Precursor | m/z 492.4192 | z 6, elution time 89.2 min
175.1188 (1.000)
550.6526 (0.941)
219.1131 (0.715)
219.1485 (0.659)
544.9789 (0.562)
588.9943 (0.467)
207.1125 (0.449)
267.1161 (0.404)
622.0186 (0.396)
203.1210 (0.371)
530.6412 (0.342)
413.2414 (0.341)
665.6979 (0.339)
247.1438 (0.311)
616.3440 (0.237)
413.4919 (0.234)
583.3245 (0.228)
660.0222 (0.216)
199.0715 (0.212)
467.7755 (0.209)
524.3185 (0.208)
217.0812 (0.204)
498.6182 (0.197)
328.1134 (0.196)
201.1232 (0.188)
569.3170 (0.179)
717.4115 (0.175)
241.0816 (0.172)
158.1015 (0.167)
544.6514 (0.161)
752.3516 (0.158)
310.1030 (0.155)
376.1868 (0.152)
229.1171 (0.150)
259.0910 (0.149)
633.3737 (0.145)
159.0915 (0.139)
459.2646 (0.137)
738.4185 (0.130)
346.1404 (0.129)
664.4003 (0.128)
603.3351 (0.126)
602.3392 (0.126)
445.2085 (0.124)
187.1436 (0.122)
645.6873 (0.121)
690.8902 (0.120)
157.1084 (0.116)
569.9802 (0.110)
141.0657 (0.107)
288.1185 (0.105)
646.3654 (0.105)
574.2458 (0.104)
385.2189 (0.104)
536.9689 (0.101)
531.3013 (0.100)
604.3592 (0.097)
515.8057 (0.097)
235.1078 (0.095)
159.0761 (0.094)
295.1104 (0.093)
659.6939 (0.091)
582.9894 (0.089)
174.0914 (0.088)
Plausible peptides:
* FVEESEAYMVDLRDFALGGRPHVRR (0.99)
Calculated monoisotopic mass: 2948.4715 Da
Share of listed intensity explained: 40%
Bond coverage: 12 of 24
Organism: Equus caballus
Order not fixed by the main ion series: F1-V2, E4-Y8, L12-R13, F15-A16, G18-R20, P21-R24
Peak assignments: 175.1188 [y1 +R]; 664.4003 [y5]; 467.7755 [y8++ +GGR]; 524.3185 [y9++ +L]; 633.3737 [y11++ +FA]; 690.8902 [y12++ +D]; 550.6526 [y14+++ +LR]; 588.9943 [y15+++ +D]; 622.0186 [y16+++ +V]; 665.6979 [y17+++ +M]; 247.1438 [b2 +FV]; 376.1868 [b3 +E]; 157.1084 [y1-H2O]; 459.2646 [y8-NH3++]; 515.8057 [y9-NH3++]; 574.2458 [b5-H2O]; 219.1485 [a2]; 288.1185 [internal-SEA]; 346.1404 [internal-MVD]; 385.2189 [internal-DLR]

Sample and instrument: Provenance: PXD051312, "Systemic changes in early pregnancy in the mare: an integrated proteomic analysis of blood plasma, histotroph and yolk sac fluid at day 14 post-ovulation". The specimen is from Equus caballus. Protease: trypsin. Acquired with HCD fragmentation.